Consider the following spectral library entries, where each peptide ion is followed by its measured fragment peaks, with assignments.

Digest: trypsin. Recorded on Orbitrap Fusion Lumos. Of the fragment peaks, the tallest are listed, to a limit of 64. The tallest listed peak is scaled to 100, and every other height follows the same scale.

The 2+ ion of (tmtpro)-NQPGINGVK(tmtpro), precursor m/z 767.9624
226.812, 27.5;
226.828, 53.6;
232.176, 5.2;
233.179, 22.1;
277.880, 4.4;
305.215, 12.7 <whole tag>;
391.262, 7.8 <a1>;
395.199, 4.6;
419.256, 54.1 <b1>;
436.284, 13.2;
451.319, 53.9 <y1>;
477.078, 4.5;
487.318, 4.3;
519.322, 28.2 <a2>;
534.024, 5.4;
547.315, 81.1 <b2>;
550.389, 9.3 <y2>;
607.410, 23.6 <y3>;
701.390, 15.4 <b4>;
721.450, 24.1 <y4>;
759.456, 16.5 <p-NH3 2+>;
759.949, 37.9;
806.795, 5.5;
814.473, 15.9 <b5>;
815.477, 17.9;
828.478, 13.3;
829.480, 16.7;
834.537, 5.2 <y5>;
835.534, 5.6 <y5 isotope>;
928.513, 11.0 <b6>;
940.497, 5.0;
971.592, 6.4 <y7-NH3>;
985.538, 6.3 <b7>;
986.541, 9.0;
988.611, 50.4 <y7>;
989.613, 82.9;
1057.611, 5.9;
1085.610, 15.1;
1099.647, 7.7 <y8-NH3>;
1100.644, 11.5;
1143.620, 4.9;
1303.748, 10.8;
1356.771, 11.1;
1357.759, 26.5;
1358.761, 37.7;
1373.783, 12.1;
1374.783, 61.7;
1375.788, 100.0;
1379.801, 19.9;
1404.798, 5.8
How sure: 0.99

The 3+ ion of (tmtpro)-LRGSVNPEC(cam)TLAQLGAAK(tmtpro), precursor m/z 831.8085
204.411, 5.5;
209.019, 4.9;
226.811, 27.5;
226.827, 100.0;
230.171, 7.3;
232.178, 5.9;
233.180, 7.3;
243.369, 5.4;
292.002, 5.1;
299.063, 5.8;
305.212, 9.4 <whole tag>;
323.226, 14.6;
329.726, 4.7;
376.251, 6.8;
399.129, 5.6;
404.240, 5.4;
418.300, 9.5 <b1>;
443.608, 5.7;
451.320, 39.0 <y1>;
466.285, 10.6 <b6 2+>;
468.279, 6.1;
475.322, 8.2;
522.357, 24.7 <y2>;
538.352, 6.7;
548.371, 11.8;
579.335, 7.1 <b8 2+>;
593.395, 15.1 <y3>;
645.353, 8.9;
650.415, 57.8 <y4>;
659.349, 19.2 <b9 2+>;
660.362, 15.2 <y10-NH3 2+>;
664.370, 6.5;
677.891, 5.6;
687.859, 6.2;
695.879, 8.4;
700.869, 19.7 <b10-H2O 2+>;
709.872, 47.2 <b10 2+>;
757.409, 9.3 <b11-H2O 2+>;
758.430, 22.0;
763.501, 21.2 <y5>;
766.412, 35.0 <b11 2+>;
774.486, 15.2;
791.971, 10.0;
801.932, 40.8 <b12 2+>;
810.442, 10.0;
865.959, 32.3 <b13 2+>;
874.525, 11.0 <y6-NH3>;
891.555, 12.9 <y6>;
931.565, 9.9 <b6>;
939.509, 5.2;
962.590, 9.8 <y7>;
1054.921, 6.5;
1155.902, 9.6;
1166.634, 6.4;
1167.136, 10.3;
1500.841, 12.7;
1501.831, 16.4;
1502.816, 11.4;
1503.826, 12.8 <a11>;
1506.859, 6.7;
1507.863, 9.1;
1519.228, 5.4;
1531.824, 7.6 <b11>;
1602.868, 6.4 <b12>
How sure: 0.99

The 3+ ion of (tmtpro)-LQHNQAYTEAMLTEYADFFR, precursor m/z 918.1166
110.071, 5.3 <Imm-H>;
155.401, 3.9;
226.821, 100.0;
232.351, 5.2;
265.057, 4.0;
342.211, 8.1 <b3 2+>;
399.233, 20.6 <b4 2+>;
404.280, 4.9;
407.745, 5.6;
451.319, 4.8;
463.261, 31.6 <b5 2+>;
469.254, 10.3 <y3>;
476.266, 4.2;
476.977, 4.7;
498.781, 15.9 <b6 2+>;
499.280, 22.0;
538.350, 5.1;
544.622, 4.7;
546.355, 13.6 <b2>;
566.313, 7.8;
566.640, 4.8;
580.311, 8.6 <b7 2+>;
621.833, 5.6 <b8-H2O 2+>;
622.330, 9.4;
683.415, 8.6 <b3>;
731.372, 8.5;
745.296, 6.4;
818.378, 8.5 <y6>;
947.421, 6.5 <y7>;
1048.472, 9.4 <y8>;
1113.422, 4.9;
1162.563, 5.9;
1185.493, 5.1;
1255.284, 5.8;
1293.607, 7.2;
1364.637, 6.6;
1493.681, 5.9;
1594.742, 6.7;
1595.754, 7.4;
2340.777, 6.1
How sure: 0.99

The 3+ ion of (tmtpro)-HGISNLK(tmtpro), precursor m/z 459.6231
110.071, 14.2 <Imm-H>;
143.118, 6.3 <internal GI-CO>;
171.113, 3.0 <internal GI>;
202.082, 8.1 <internal SN>;
207.643, 24.4;
221.640, 63.4 <b1 2+>;
226.819, 6.8;
233.180, 6.6;
236.153, 16.5;
250.151, 53.6 <b2 2+>;
292.695, 69.3;
305.214, 17.7 <whole tag>;
306.693, 11.9 <b3 2+>;
322.701, 3.6;
323.225, 4.7;
341.204, 29.0 <b4-H2O 2+>;
350.209, 18.0 <b4 2+>;
388.288, 9.9;
398.225, 14.8 <b5-H2O 2+>;
398.717, 9.0 <b5-NH3 2+>;
407.230, 13.6 <b5 2+>;
407.724, 6.7;
414.278, 13.3 <a1>;
434.258, 9.5;
442.273, 36.1 <b1>;
451.320, 94.3 <y1>;
461.304, 5.4;
471.300, 3.9 <a2>;
499.294, 100.0 <b2>;
503.294, 1.5;
519.346, 2.2;
546.338, 1.5;
547.341, 11.0;
564.404, 29.5 <y2>;
574.388, 4.6;
577.827, 3.5;
584.383, 8.0 <a3>;
600.347, 6.1;
612.378, 13.6 <b3>;
661.419, 6.5 <y3-NH3>;
678.447, 13.6 <y3>;
681.401, 4.1 <b4-H2O>;
684.401, 1.3;
689.417, 2.1;
699.413, 3.7 <b4>;
730.443, 1.9;
747.470, 2.5 <y4-H2O>;
748.452, 8.9 <y4-NH3>;
758.445, 2.4;
764.478, 1.5;
765.479, 23.1 <y4>;
776.447, 4.6;
795.443, 1.0 <b5-H2O>;
813.454, 7.4 <b5>;
814.446, 2.2;
830.450, 1.7;
831.452, 1.9;
832.435, 3.6;
935.586, 1.5 <y6>;
993.513, 1.0;
994.510, 3.0
How sure: 0.99

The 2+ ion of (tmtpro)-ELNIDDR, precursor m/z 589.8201
226.822, 25.0;
228.134, 3.9;
230.170, 8.0;
232.177, 4.9;
233.179, 6.8;
255.108, 2.2;
273.119, 7.7 <y2-NH3>;
284.315, 1.5;
290.145, 100.0 <y2>;
305.213, 10.8 <whole tag>;
348.257, 4.5;
376.251, 21.9;
379.374, 1.6;
388.145, 4.7 <y3-NH3>;
388.289, 3.5;
405.171, 2.8 <y3>;
406.261, 3.3 <a1>;
434.257, 15.0 <b1>;
451.320, 14.3;
479.295, 2.3;
507.292, 9.9;
518.240, 4.3;
519.348, 3.4 <a2>;
547.341, 9.5 <b2>;
564.313, 6.8;
614.383, 4.2;
615.271, 5.1 <y5-NH3>;
633.390, 3.8 <a3>;
642.308, 3.1;
661.384, 21.8 <b3>;
662.372, 4.6;
671.404, 8.6;
672.406, 10.1;
699.384, 2.9;
700.382, 3.8;
727.379, 4.6 <y6-H2O>;
728.376, 7.4;
729.366, 1.7;
745.382, 15.2 <y6>;
746.470, 3.6 <a4>;
774.466, 4.3 <b4>;
784.268, 1.5;
802.446, 7.1;
803.448, 13.3;
843.387, 3.9;
872.473, 2.5 <b5-NH3>;
873.496, 1.5;
874.483, 6.1;
889.493, 33.6 <b5>;
945.514, 1.9;
946.448, 2.8;
947.466, 2.6;
949.524, 5.4;
954.541, 2.0;
989.515, 2.0;
1000.464, 17.4;
1004.518, 8.7 <b6>;
1017.504, 63.1;
1018.484, 77.6;
1019.506, 27.8;
1021.569, 8.0;
1022.565, 26.8;
1023.584, 23.1;
1156.054, 1.9
How sure: 0.99

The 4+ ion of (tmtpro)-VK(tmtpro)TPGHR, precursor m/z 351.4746
110.071, 14.7 <Imm-H>;
175.119, 20.2 <y1>;
188.647, 24.9;
226.822, 23.7;
232.177, 3.3;
233.180, 3.4;
233.629, 16.3 <y4 2+>;
236.166, 2.8;
252.145, 4.8;
259.104, 2.6;
284.154, 2.7 <y5 2+>;
292.141, 4.2 <internal PGH>;
295.151, 8.0 <y2-NH3>;
305.214, 100.0 <whole tag>;
312.178, 10.5 <y2>;
322.241, 5.2;
348.256, 6.8;
369.199, 39.4 <y3>;
376.286, 16.5 <a1>;
388.288, 44.7;
404.282, 48.4 <b1>;
404.798, 19.7;
418.296, 12.7;
418.796, 86.1 <b2 2+>;
447.308, 7.8;
449.226, 10.1 <y4-NH3>;
466.251, 99.6 <y4>;
469.320, 12.2 <b3 2+>;
516.345, 4.4;
523.273, 3.1;
543.342, 7.9;
567.301, 5.8 <y5>;
675.449, 6.6;
676.448, 12.9;
704.927, 2.6;
745.270, 3.7;
749.504, 3.0;
1107.118, 2.2;
1155.903, 2.5;
1314.409, 2.8
How sure: 0.99